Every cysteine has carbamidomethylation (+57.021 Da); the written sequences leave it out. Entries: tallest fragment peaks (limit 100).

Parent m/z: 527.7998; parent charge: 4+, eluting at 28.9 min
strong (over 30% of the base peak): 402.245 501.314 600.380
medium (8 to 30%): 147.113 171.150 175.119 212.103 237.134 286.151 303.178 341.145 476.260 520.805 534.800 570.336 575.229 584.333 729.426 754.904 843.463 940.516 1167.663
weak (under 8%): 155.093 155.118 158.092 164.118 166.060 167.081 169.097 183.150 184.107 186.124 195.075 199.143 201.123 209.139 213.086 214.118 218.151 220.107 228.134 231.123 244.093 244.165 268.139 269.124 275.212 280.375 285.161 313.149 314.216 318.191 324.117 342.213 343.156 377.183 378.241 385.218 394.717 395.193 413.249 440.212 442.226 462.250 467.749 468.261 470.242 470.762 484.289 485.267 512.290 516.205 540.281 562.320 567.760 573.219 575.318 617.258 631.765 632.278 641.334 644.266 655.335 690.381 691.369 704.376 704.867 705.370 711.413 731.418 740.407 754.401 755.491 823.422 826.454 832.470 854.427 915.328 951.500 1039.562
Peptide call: KGGVASGFKHVVPNEVVVQR as its M+1 isotope
Confidence: strong, 90%
Modified residues: none
Elemental formula: C94H155N29O26
Backbone bonds with an ion: 15 of 19
Measured neutral mass: 2107.170 Da (M+1 peak)
Peak labels: 158.092 [y1-NH3], 169.097 [b2-NH3], 171.150 [internal-VV-CO], 175.119 [y1], 184.107 [internal-PN-CO], 186.124 [b2], 199.143 [internal-VV], 209.139 [internal-HV-CO], 212.103 [internal-PN], 214.118 [internal-GGV], 228.134 [internal-VQ], 237.134 [internal-HV], 244.093 [internal-NE], 286.151 [y2-NH3], 303.178 [y2], 314.216 [a4], 341.145 [internal-PNE], 342.213 [b4], 385.218 [y3-NH3], 402.245 [y3], 413.249 [b5], 440.212 [internal-VPNE], 442.226 [internal-NEVV], 462.250 [y8-NH3²⁺], 470.762 [y8²⁺], 476.260 [b10-H2O²⁺], 484.289 [y4-NH3], 485.267 [b10²⁺], 501.314 [y4], 534.800 [b11²⁺], 540.281 [b7-NH3], 584.333 [b12²⁺], 600.380 [y5], 704.376 [b8], 711.413 [y6-H2O], 729.426 [y6], 754.401 [b15²⁺], 754.904 [b15²⁺ isotope], 826.454 [y7-NH3], 832.470 [b9], 843.463 [y7], 940.516 [y8], 951.500 [b10-H2O], 1167.663 [b12]

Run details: Sample origin: Homo sapiens. Recorded for this sample: clinical group: rheumatoid arthritis; material: CD8+ T cells; method: LC-MS/MS Q Exactive. Proteins were proteolysed with trypsin. Ion dissociation was performed by HCD.